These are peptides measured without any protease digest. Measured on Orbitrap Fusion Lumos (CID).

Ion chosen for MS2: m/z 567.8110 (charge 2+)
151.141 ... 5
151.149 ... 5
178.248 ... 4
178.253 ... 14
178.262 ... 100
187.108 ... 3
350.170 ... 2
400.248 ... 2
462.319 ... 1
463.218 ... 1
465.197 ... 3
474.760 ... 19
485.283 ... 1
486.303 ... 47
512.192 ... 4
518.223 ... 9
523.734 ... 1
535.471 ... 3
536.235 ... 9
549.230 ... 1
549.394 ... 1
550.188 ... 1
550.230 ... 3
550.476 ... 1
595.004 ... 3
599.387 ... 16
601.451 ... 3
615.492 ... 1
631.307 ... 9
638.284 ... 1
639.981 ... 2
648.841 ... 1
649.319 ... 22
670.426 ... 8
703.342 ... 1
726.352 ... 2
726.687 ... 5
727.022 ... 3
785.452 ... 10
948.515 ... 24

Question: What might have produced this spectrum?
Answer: SVYDALPLTR - 99%

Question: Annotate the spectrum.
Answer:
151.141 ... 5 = ?
151.149 ... 5 = ?
178.248 ... 4 = ?
178.253 ... 14 = ?
178.262 ... 100 = ?
187.108 ... 3 = b2
350.170 ... 2 = b3
400.248 ... 2 = ?
462.319 ... 1 = ?
463.218 ... 1 = YDAL internal
465.197 ... 3 = b4
474.760 ... 19 = y8(2+)
485.283 ... 1 = ?
486.303 ... 47 = y4
512.192 ... 4 = ?
518.223 ... 9 = b5-18
523.734 ... 1 = ?
535.471 ... 3 = ?
536.235 ... 9 = b5
549.230 ... 1 = ?
549.394 ... 1 = ?
550.188 ... 1 = ?
550.230 ... 3 = ?
550.476 ... 1 = ?
595.004 ... 3 = ?
599.387 ... 16 = y5
601.451 ... 3 = ?
615.492 ... 1 = ?
631.307 ... 9 = b6-18
638.284 ... 1 = ?
639.981 ... 2 = ?
648.841 ... 1 = ?
649.319 ... 22 = b6
670.426 ... 8 = y6
703.342 ... 1 = ?
726.352 ... 2 = ?
726.687 ... 5 = ?
727.022 ... 3 = ?
785.452 ... 10 = y7
948.515 ... 24 = y8

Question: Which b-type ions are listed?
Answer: b2, b3, b4, b5 and b6.

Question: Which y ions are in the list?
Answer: y4, y5, y6, y7 and y8.

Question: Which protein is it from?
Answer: Serine-protein kinase ATM (ATM, Q13315), residues 1601 to 1610.